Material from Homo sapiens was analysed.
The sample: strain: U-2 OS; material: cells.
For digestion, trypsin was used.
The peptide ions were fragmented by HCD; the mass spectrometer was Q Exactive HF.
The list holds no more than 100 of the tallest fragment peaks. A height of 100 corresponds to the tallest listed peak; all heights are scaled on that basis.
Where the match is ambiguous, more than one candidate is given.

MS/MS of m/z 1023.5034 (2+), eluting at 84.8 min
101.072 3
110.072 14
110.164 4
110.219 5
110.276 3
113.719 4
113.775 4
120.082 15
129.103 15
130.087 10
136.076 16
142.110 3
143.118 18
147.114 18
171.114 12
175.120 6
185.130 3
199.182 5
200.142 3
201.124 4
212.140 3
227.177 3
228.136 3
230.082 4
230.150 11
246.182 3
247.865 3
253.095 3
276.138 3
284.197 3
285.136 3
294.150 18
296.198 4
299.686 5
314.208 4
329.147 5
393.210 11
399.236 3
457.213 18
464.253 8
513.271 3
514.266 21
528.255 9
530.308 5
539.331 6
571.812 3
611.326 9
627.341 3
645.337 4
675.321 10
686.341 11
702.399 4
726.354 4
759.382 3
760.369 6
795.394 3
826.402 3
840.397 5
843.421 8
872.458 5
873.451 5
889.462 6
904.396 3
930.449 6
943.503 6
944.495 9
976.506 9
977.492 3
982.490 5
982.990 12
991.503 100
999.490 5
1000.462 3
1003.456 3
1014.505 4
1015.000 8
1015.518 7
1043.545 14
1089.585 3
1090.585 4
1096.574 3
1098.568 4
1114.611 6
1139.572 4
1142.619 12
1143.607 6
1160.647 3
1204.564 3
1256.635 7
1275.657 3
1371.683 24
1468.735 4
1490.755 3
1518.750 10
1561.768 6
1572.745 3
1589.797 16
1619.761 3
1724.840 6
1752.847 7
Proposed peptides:
1) RLEDLSESIVNDFAYM(ox)K, probability 0.99
PTMs: oxidation on M16 | Elemental formula: C89H140N22O31S | Explained intensity: 61% | From protein: Transmembrane emp24 domain-containing protein 10 (TMED10, P49755) | Residues: 153-169 | Precursor neutral mass: 2044.992 Da | Order taken from the database: R1-E3, S6-E7
Identified fragments:
p-CH4SO^2 991.50
b12 1371.68
b4 514.27
y3 457.21
y2 294.15
y1 147.11
immonium Y 136.08
b14 1589.80
y1-H2O 129.10
immonium F 120.08
b9 1043.55
b10 1142.62
y2-CH4SO 230.15
b12^2 686.34
y5 675.32
b13 1518.75
y1-NH3 130.09
y4 528.26
b7 843.42
p-NH3^2 1015.00
y4-CH4SO 464.25
b11 1256.64
b15 1752.85
a10 1114.61
b8 930.45
y7-CH4SO 840.40
internal VND 329.15
y13-CH4SO 1468.74
y10-CH4SO 1139.57
p-H2O^2 1014.51
y6-CH4SO 726.35
y2-H2O 276.14
b14^2 795.39
y8 1003.46
b7-NH3 826.40
b5 627.34
b3 399.24
b10^2 571.81
b14-NH3 1572.75
y7 904.40
a13 1490.76
b9-H2O^2 513.27